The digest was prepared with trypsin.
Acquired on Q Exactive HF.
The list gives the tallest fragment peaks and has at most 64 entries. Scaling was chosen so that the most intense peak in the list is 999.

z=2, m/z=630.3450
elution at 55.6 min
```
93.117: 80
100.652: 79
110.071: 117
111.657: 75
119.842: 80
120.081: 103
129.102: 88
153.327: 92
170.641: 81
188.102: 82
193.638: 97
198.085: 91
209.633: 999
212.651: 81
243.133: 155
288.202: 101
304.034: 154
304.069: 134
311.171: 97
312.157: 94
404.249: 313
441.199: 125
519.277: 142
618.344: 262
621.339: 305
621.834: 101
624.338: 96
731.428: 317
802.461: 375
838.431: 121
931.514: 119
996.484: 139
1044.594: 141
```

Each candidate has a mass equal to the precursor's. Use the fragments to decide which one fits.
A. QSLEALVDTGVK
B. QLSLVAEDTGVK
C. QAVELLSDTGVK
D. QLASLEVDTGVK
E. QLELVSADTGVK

A, which is QSLEALVDTGVK. How many b and y ions match? 7 for A, 3 for B, 2 for C, 3 for D and 2 for E.

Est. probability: 99%
Fragment ions:
  404.249 y4
  519.277 y5
  618.344 y6
  731.428 y7
  802.461 y8
  931.514 y9
  1044.594 y10
  129.102 y1-H2O
  198.085 b2-H2O
  311.171 b3-H2O
  312.157 b3-NH3
  441.199 b4-NH3
  624.338 b6-H2O
  838.431 b8-H2O
  996.484 b10-H2O
  188.102 a2
  621.339 precursor-H2O 2+
  621.834 precursor-NH3 2+
  243.133 int LE